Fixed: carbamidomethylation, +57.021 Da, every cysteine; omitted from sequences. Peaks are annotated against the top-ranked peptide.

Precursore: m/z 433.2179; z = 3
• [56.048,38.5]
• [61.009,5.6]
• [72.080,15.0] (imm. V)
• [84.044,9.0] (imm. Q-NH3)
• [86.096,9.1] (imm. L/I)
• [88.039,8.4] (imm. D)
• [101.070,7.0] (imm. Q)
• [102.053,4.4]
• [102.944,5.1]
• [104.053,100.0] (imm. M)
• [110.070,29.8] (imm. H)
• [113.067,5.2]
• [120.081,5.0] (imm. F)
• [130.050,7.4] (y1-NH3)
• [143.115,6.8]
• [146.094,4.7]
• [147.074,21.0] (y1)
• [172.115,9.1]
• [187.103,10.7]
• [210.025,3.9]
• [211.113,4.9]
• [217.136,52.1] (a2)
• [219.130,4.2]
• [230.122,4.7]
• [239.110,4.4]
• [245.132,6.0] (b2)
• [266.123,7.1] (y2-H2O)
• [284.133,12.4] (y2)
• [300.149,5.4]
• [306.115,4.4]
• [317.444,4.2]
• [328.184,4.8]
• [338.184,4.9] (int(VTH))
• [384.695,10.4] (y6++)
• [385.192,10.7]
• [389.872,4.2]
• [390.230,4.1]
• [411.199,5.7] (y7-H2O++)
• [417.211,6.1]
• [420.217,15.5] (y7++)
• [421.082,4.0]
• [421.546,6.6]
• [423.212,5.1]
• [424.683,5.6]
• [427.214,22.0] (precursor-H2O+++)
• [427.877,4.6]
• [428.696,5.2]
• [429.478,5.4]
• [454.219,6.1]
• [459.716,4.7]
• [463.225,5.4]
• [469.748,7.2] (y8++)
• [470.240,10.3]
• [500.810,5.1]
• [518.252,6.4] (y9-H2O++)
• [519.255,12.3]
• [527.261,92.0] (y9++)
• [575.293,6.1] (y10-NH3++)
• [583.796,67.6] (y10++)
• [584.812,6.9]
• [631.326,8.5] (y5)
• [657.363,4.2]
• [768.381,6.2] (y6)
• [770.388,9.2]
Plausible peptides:
* MLDVAHFVTHQ - almost certain, 99%
Modified residues: none | Chemical formula: C58H88N16O16S | Calculated mass: 1296.6285 Da | Matched intensity: 68% | Backbone bonds with an ion: 8 of 10 | Protein match: glyceraldehyde-3-phosphate dehydrogenase (NAD(P)(+)) (phosphorylating) (gapA, I3R1S2) | Protein's organism: Haloferax mediterranei | Observed mass: 1296.632 Da | Residues the ladder does not order: F7-T9

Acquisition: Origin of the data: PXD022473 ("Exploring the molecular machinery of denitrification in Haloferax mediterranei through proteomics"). The biological material was derived from Haloferax mediterranei ATCC 33500. Recorded for this sample: strain: R-4 (ATCC 33500); material: membrane fraction (detergent micelles); genotype: wild type; treatment: anaerobic with 50 mM nitrate (denitrifying); time: 6 days anaerobic incubation; medium: 20% salt water with 0.5% yeast extract; extract: Triton X-100 solubilised membrane proteins; method: reversed-phase peptide LC, positive ESI QTOF, Auto MS/MS. The digestion used trypsin. Fragmentation by CID.